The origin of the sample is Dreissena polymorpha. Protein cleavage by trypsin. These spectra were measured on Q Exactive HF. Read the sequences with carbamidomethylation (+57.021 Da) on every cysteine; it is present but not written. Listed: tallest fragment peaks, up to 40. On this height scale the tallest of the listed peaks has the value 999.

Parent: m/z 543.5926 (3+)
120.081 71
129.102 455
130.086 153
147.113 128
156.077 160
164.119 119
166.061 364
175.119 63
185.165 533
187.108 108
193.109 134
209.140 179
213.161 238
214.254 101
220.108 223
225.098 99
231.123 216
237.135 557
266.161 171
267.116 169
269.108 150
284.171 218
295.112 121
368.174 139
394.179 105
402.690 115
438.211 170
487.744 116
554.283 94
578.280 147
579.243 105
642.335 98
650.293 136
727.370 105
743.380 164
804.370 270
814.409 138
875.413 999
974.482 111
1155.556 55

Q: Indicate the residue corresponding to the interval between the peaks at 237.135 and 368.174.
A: Observed difference: 131.039. Matching residue: methionine (M). Residue mass: 131.040.

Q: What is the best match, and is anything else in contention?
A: VHMYFHSGEEKHK
Reliability: confident

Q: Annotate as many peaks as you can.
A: imm. F at 120.081; y1-H2O+ at 129.102; y1-NH3+ at 130.086; y1+ at 147.113; a2+ at 209.140; b2+ at 237.135; y2-H2O+ at 266.161; y2+ at 284.171; b3+ at 368.174; internal-HMYF at 579.243; y6+ at 727.370; y7+ at 814.409
Another precursor seems to contribute: IVASYNHQR, charge 2, m/z 544.29; its peaks: y1+ at 175.119; b2+ at 213.161; y4+ at 554.283; y6+ at 804.370; y7+ at 875.413; y8+ at 974.482